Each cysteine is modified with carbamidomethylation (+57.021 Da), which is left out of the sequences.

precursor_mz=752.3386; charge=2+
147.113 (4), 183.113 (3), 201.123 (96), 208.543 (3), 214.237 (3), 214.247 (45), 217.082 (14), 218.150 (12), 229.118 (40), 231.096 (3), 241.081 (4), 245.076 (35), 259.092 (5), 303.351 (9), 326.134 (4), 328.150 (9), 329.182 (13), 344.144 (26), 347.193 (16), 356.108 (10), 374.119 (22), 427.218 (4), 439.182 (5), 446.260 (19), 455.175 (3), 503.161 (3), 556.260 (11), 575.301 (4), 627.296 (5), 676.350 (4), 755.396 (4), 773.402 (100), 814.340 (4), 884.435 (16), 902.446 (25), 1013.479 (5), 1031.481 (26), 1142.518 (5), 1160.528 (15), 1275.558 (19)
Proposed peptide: DLDEEEPTEVEAK
Est. probability: 99%
Chemical formula: C62H98N14O29
Explained intensity: 89%
Protein match: Succinate--CoA ligase [ADP-forming] subunit beta (sucC, B9L5I6)
Location: 234-246
Measured neutral mass: 1502.663 Da
Fragment assignments: 147.113 is y1+; 201.123 is a2+; 217.082 is int DE-CO; 218.150 is y2+; 229.118 is b2+; 231.096 is int TE; 241.081 is int EE-H2O; 245.076 is int DE; 259.092 is int EE; 326.134 is b3-H2O+; 328.150 is int EPT; 329.182 is y3-H2O+; 344.144 is b3+; 347.193 is y3+; 356.108 is int DEE-H2O; 374.119 is int DEE; 427.218 is int PTEV; 446.260 is y4+; 455.175 is b4-H2O+; 503.161 is int DEEE; 556.260 is int PTEVE; 575.301 is y5+; 627.296 is int PTEVEA; 676.350 is y6+; 755.396 is y7-H2O+; 773.402 is y7+; 884.435 is y8-H2O+; 902.446 is y8+; 1013.479 is y9-H2O+; 1031.481 is y9+; 1142.518 is y10-H2O+; 1160.528 is y10+; 1275.558 is y11+

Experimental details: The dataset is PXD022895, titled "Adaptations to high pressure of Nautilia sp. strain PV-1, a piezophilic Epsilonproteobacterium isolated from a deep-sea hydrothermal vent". The material is from Nautilia sp. PV-1. Recorded for this sample: strain: PV-1; material: cells; genome: NZ_CP026530. enzyme=trypsin. Source instrument: Q Exactive HF.